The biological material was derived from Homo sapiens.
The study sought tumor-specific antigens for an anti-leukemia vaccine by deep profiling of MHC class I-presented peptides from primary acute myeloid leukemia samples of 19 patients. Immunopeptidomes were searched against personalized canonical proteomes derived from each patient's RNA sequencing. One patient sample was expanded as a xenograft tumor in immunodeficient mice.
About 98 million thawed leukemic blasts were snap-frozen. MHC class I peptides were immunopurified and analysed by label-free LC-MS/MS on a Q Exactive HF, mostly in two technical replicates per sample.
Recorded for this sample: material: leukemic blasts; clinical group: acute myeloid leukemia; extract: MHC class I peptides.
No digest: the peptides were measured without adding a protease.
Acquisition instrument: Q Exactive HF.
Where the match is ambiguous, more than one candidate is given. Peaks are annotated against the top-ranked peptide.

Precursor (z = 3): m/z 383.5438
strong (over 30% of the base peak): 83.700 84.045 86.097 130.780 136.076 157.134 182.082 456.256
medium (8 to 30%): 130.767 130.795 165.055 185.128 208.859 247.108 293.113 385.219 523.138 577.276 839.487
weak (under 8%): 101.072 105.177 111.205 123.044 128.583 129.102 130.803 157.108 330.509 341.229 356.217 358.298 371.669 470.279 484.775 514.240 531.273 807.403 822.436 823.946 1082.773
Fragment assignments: 182.08: y1+, 185.13: b2+, 341.23: b3+, 456.26: b4+, 356.22: b6++, 839.49: b7+, 293.11: y2-NH3+, 577.28: y4-NH3+, 157.13: a2+, 385.22: internal LRD, 84.05: imm. Q-NH3, 86.10: imm. L/I, 101.07: imm. Q, 136.08: imm. Y
Interpretation: ALRDVRQQY (0.99)
Elemental formula: C49H81N17O15
Calculated mass: 1147.6098 Da
Share of listed intensity explained: 58%
Bonds covered: 6 of 8
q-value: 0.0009
Protein's organism: Homo sapiens
Neutral mass: 1147.610 Da
Order taken from the database: A1-L2, V5-R6